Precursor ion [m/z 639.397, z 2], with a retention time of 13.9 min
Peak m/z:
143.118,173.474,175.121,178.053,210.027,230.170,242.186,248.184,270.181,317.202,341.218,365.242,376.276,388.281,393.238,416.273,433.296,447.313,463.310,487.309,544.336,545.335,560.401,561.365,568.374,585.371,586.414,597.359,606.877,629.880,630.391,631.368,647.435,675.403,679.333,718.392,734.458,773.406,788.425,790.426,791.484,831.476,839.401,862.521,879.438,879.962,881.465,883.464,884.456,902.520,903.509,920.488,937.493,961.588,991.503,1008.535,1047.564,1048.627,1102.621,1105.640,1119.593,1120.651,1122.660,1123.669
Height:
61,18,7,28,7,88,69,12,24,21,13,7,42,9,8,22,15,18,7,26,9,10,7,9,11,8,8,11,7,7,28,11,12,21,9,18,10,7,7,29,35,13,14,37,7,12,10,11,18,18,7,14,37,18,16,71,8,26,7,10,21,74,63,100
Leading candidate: (+229.16)-SVAGSSLAK(+229.16)
Conf.: 99%
Competing matches: none
Mods: a TMT 6/10/11-plex tag on the N-terminus and a TMT 6/10/11-plex tag on K9
Elemental formula: C50[13C]8H102N12[15N]2O17
Monoisotopic mass: 1276.7756 Da
Explained intensity: 32%
Bonds covered: 8 of 8
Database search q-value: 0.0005
Source protein: Arginine biosynthesis bifunctional protein ArgJ, chloroplastic (CHLRE_16g694850v5, A0A2K3CSB8)
Residues: 357-365
Measured neutral mass: 1276.779 Da
Order not fixed by the main ion series: none
Annotation:
376.276	y1
447.313	y2
560.401	y3
647.435	y4
734.458	y5
791.484	y6
862.521	y7
961.588	y8
317.202	b1
416.273	b2
487.309	b3
544.336	b4
631.368	b5
718.392	b6
831.476	b7
902.520	b8
388.281	a2
630.391	p-H2O^2
230.170	whole tag

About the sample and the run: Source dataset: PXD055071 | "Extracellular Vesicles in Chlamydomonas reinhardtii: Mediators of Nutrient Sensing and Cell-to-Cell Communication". Species: Chlamydomonas reinhardtii. Protease for the digest: trypsin. MS/MS on Orbitrap Fusion, fragmentation by HCD.